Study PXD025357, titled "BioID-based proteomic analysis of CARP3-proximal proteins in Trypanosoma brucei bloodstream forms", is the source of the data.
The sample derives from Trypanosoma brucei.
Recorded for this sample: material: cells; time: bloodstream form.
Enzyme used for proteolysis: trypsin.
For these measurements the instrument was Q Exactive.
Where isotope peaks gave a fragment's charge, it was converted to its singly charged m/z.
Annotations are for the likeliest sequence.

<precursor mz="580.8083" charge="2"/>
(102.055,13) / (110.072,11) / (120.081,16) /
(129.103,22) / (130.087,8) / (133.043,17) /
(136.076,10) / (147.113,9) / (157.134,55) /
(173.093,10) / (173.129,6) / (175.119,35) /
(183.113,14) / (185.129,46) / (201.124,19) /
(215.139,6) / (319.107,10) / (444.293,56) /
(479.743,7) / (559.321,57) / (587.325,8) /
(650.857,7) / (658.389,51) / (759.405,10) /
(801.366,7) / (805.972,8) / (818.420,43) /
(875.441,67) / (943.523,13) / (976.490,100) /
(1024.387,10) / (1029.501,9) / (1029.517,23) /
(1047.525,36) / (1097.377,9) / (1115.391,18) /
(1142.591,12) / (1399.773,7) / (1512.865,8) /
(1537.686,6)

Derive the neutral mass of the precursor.
That works out to 1159.602 Da: (m/z − 1.00728) × 2.

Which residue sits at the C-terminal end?
That is arginine (R).

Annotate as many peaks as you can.
y1 (175.119) | y4 (444.293) | y5 (559.321) | y6 (658.389) | y7 (818.420) | y8 (875.441) | y9 (976.490) | y10 (1047.525) | b2 (185.129) | y9-H2O^2+ (479.743) | y10-H2O (1029.517) | a2 (157.134) | internal-AT (173.093) | internal-TGC[Carbamidomethyl] (319.107) | imm. C(cam) (133.043)

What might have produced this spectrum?
IATGC[Carbamidomethyl]VDGLVR
Probability: 99%